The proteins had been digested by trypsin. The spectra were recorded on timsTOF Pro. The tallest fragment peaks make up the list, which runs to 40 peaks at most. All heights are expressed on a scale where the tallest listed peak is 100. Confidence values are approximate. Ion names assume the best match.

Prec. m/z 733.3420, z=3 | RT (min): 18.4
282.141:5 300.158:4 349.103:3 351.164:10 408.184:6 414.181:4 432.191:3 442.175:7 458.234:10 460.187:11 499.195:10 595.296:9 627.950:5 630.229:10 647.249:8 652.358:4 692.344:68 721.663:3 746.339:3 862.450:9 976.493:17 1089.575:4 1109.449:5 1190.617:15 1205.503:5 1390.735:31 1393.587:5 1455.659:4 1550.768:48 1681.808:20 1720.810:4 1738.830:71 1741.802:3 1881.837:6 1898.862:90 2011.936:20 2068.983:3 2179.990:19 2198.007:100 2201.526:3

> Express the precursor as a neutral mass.
2197.004 Da [(m/z − 1.00728) × 3].

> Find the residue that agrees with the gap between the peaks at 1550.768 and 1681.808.
Spacing 131.040 -> methionine (M), residue mass 131.040.

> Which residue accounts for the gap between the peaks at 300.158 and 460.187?
With a residue mass of 160.031, cysteine (C) with carbamidomethylation matches the gap of 160.029.

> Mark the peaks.
458.234 is y_4, 595.296 is y_5 +H, 692.344 is y_6 +P, 862.450 is y_8 +GI, 976.493 is y_9 +N, 1089.575 is y_10 +I, 1190.617 is y_11 +T, 652.358 is y_12++ +L, 1390.735 is y_13 +S, 1550.768 is y_14 +C[+57.0215], 1681.808 is y_15 +M, 1738.830 is y_16 +G, 1898.862 is y_17 +C[+57.0215], 2011.936 is y_18 +I, 2068.983 is y_19 +G, 300.158 is b_3 +EGI, 460.187 is b_4 +C[+57.0215], 1109.449 is b_10, 1393.587 is b_13 +ING, 1720.810 is y_16-H2O, 1881.837 is y_17-NH3, 282.141 is b_3-H2O, 442.175 is b_4-H2O, 499.195 is b_5-H2O, 630.229 is b_6-H2O, 432.191 is a_4, 2198.007 is prec

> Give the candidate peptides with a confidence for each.
  EGIC[+57.0215]GMC[+57.0215]SLTINGIPHGPER, 99%

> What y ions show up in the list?
y4, y5, y6, y8, y9, y10, y11, y12, y13, y14, y15, y16, y17, y18 and y19.

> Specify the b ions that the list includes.
b3, b4, b10 and b13.

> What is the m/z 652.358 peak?
Peak m/z 652.358 -> y_12++: the last 12 residues (LTINGIPHGPER), charge 2+.